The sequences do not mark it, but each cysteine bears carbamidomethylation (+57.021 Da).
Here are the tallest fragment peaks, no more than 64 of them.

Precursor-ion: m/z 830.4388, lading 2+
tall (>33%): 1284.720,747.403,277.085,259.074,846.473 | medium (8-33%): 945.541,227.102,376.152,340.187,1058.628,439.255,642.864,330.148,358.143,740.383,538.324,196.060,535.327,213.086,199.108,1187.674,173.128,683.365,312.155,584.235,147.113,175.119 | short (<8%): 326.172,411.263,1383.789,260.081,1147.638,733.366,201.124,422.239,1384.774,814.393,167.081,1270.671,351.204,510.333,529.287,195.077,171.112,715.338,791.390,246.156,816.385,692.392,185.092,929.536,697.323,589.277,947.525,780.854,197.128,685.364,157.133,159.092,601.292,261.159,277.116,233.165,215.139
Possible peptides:
1. EM[Oxidation]VPELVVPDLAGFK (0.99)
Chemical formula: C76H122N16O23S; Monoisotopic mass: 1658.8589 Da; Precursor mass error: +2.5 ppm; Matched intensity: 78%; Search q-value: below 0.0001; Protein: MRPL41 protein (MRPL41, A5PJ71); Position in protein: 53-67; Protein's organism: Bos taurus; Observed mass: 1658.863 Da; Residues the ladder does not order: E1-M2, P9-D10, G13-F14
Annotated peaks: 147.113 y1, 197.128 internal VP, 199.108 internal PE-CO, 213.086 b2-CH4SO, 227.102 internal PE, 259.074 b2-H2O, 277.085 b2, 312.155 b3-CH4SO, 326.172 internal VPE, 340.187 internal PEL, 351.204 y3, 358.143 b3-H2O, 376.152 b3, 422.239 y4, 439.255 internal VPEL, 535.327 y5, 538.324 internal PELVV, 584.235 b5-H2O, 642.864 y12²⁺, 692.392 y13²⁺, 697.323 b6-H2O, 715.338 b6, 747.403 y7, 814.393 b7, 846.473 y8, 945.541 y9, 1058.628 y10, 1187.674 y11, 1284.720 y12, 1383.789 y13

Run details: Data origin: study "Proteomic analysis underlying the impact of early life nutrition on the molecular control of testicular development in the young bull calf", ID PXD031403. Species sampled: Bos taurus. Sample details: material: testes parenchyma. Proteins were subjected to digestion with trypsin. Spectra from Q Exactive, fragmentation method HCD.